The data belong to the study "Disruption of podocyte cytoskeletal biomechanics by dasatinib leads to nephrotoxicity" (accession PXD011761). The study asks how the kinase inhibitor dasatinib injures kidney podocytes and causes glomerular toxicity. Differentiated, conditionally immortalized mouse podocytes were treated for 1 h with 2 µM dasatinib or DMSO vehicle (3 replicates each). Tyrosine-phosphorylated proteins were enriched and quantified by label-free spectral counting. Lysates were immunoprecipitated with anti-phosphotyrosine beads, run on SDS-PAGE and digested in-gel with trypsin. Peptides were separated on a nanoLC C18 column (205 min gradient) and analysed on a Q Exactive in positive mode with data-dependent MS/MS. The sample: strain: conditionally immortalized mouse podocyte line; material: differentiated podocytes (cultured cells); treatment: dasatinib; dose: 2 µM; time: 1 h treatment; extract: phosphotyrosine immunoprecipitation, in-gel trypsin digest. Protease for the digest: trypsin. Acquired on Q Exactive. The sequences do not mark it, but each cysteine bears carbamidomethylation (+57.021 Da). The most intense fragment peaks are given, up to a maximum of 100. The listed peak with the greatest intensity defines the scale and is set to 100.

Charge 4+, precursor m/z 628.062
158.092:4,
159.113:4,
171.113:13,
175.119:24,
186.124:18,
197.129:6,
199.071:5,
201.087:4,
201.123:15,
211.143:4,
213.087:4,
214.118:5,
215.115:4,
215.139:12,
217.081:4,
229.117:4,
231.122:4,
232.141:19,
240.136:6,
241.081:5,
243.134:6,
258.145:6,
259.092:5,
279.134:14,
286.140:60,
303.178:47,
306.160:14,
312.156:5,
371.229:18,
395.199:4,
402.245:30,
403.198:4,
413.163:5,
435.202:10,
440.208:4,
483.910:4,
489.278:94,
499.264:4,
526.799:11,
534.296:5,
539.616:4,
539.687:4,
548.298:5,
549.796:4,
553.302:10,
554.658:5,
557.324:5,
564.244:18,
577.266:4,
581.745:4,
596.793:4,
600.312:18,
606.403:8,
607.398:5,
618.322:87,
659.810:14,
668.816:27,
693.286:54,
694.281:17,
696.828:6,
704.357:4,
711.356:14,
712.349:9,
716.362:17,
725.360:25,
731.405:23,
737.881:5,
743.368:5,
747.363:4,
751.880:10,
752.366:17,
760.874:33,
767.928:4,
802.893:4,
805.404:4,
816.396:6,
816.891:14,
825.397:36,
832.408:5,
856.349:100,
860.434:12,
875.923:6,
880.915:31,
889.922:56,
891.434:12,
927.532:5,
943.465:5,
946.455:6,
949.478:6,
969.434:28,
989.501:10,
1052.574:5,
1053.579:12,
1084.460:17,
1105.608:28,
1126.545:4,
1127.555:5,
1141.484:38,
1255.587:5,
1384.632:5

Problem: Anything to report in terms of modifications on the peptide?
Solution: Negative.

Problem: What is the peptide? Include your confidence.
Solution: EKHEAEVQRDNLAEELESVAGR [99%]

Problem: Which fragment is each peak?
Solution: 175.119 y1+ | 232.141 y2+ | 303.178 y3+ | 402.245 y4+ | 489.278 y5+ | 618.322 y6+ | 731.405 y7+ | 860.434 y8+ | 989.501 y9+ | 1126.545 y20++ | 258.145 b2+ | 395.199 b3+ | 668.816 b11++ | 725.360 b12++ | 483.910 b12+++ | 760.874 b13++ | 825.397 b14++ | 889.922 b15++ | 946.455 b16++ | 158.092 y1-NH3+ | 215.115 y2-NH3+ | 600.312 y6-H2O+ | 949.478 y17-NH3++ | 240.136 b2-H2O+ | 577.266 b5-H2O+ | 403.198 b7-H2O++ | 659.810 b11-H2O++ | 716.362 b12-H2O++ | 751.880 b13-H2O++ | 752.366 b13-NH3++ | 816.396 b14-H2O++ | 816.891 b14-NH3++ | 880.915 b15-H2O++ | 199.071 ES-H2O internal | 201.087 EA internal | 201.123 EV-CO internal | 215.139 EL-CO internal | 217.081 ES internal | 229.117 EV internal | 241.081 EE-H2O internal | 243.134 EL internal | 259.092 EE internal | 499.264 VQRD internal
Likely interfering peptide: LGDLYEEEMR [z=2] - 171.113 b2+ | 286.140 b3+ | 306.160 y2+ | 435.202 y3+ | 564.244 y4+ | 693.286 y5+ | 856.349 y6+ | 969.434 y7+ | 1084.460 y8+ | 1141.484 y9+